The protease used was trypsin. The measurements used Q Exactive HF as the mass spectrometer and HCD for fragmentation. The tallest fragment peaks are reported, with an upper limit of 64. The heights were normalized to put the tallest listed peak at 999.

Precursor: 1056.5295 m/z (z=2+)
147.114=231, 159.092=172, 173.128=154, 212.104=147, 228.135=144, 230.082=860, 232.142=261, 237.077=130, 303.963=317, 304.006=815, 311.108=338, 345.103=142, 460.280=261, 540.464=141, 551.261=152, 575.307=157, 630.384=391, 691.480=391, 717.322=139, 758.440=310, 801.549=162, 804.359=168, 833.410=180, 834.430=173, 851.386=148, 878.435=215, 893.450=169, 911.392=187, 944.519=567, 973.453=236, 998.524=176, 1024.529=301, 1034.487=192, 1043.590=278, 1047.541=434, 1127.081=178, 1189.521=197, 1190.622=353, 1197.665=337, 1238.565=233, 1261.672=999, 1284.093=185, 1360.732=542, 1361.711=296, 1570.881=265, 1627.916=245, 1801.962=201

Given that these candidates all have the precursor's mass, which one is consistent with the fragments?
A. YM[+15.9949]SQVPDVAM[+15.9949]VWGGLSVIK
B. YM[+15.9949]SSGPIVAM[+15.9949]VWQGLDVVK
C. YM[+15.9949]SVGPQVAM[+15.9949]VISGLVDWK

Answer: B

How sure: 0.99
Annotation: y(1) at 147.114, imm W at 159.092, b(2) at 311.108, y(4) at 460.280, y(6) at 630.384, y(7) at 758.440, b(8) at 851.386, y(8) at 944.519, precursor-CH4SO++ at 1024.529, y(9) at 1043.590, precursor-H2O++ at 1047.541, y(10) at 1190.622, y(11)-CH4SO at 1197.665, y(11) at 1261.672, y(12) at 1360.732, y(14) at 1570.881, y(15) at 1627.916, y(17) at 1801.962